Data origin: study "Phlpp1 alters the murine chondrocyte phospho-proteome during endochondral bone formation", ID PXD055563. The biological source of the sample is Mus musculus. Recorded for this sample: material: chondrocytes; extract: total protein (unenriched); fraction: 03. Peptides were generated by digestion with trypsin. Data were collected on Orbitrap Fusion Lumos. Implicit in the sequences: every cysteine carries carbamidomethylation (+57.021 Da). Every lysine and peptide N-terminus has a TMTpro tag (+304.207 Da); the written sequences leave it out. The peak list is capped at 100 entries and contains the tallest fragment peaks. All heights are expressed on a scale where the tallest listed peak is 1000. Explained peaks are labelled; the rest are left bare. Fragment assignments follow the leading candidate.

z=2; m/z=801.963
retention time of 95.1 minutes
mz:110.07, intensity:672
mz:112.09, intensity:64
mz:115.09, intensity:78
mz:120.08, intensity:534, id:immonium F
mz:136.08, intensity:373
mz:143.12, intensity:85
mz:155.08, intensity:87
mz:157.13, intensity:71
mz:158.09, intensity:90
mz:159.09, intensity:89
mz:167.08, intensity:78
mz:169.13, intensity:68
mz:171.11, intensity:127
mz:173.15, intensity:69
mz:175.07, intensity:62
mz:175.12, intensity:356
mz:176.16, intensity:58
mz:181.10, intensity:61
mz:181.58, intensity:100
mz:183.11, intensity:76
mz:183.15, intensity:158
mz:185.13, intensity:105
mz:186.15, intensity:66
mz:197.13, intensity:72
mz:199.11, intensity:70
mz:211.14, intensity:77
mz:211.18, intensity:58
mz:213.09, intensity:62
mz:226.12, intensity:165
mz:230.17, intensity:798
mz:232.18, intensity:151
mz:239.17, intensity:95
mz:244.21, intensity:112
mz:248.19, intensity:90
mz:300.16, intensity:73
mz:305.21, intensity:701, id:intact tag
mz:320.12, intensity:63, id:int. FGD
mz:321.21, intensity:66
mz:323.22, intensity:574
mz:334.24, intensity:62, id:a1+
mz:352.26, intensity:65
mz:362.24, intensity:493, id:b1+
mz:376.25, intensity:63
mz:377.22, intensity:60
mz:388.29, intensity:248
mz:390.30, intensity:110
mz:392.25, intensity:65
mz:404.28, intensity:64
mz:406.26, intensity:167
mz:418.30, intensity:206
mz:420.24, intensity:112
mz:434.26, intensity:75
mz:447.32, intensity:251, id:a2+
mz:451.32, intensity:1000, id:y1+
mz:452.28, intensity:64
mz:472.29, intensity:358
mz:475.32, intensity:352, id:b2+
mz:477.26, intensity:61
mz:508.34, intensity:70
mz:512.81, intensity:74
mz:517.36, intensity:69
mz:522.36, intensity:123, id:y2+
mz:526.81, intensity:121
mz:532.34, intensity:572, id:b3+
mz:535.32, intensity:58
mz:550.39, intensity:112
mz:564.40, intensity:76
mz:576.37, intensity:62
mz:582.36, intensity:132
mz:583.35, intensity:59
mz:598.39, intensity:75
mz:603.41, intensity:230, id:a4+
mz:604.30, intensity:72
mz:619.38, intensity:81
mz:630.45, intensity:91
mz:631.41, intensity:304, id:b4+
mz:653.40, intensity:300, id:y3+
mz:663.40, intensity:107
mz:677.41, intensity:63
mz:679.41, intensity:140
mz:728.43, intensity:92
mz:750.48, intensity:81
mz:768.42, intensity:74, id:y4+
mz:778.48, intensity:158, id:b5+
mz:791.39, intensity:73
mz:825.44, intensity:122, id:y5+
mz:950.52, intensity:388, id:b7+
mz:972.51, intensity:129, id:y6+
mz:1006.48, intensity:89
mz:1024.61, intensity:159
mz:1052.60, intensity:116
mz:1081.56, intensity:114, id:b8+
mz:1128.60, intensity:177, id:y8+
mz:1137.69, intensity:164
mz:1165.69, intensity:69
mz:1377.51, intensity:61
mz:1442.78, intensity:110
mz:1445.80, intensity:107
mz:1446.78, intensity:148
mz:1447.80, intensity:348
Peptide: GIGVFGDMAK, probability 99%
Chemical formula: C60[13C]14H121N13[15N]4O19S
Backbone bonds with an ion: 9 of 9
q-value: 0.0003
Source protein: Methionine--tRNA ligase, cytoplasmic (Mars1, Q68FL6)
Measured neutral mass: 1601.911 Da